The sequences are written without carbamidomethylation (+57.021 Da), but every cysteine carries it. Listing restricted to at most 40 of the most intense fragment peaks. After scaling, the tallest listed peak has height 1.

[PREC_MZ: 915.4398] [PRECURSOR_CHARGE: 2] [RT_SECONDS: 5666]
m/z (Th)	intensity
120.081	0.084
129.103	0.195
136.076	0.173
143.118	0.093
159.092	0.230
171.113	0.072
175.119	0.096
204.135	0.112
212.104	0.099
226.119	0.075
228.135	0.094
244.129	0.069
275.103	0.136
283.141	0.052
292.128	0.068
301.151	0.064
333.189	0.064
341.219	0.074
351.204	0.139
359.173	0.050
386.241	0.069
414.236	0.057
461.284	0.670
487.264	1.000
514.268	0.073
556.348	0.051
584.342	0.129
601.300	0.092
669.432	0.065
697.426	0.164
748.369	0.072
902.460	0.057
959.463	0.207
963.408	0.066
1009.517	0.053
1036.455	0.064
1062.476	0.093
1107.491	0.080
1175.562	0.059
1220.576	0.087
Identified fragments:
y2: 292.128
b8: 963.408
b9: 1062.476
b10: 1175.562
Imm-F: 120.081
Imm-Y: 136.076
Imm-W: 159.092
Proposed peptide: DDVQFDKDVLISYWS - leaning

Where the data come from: The protease here was trypsin. The measurements used Orbitrap Fusion Lumos as the mass spectrometer and HCD for fragmentation.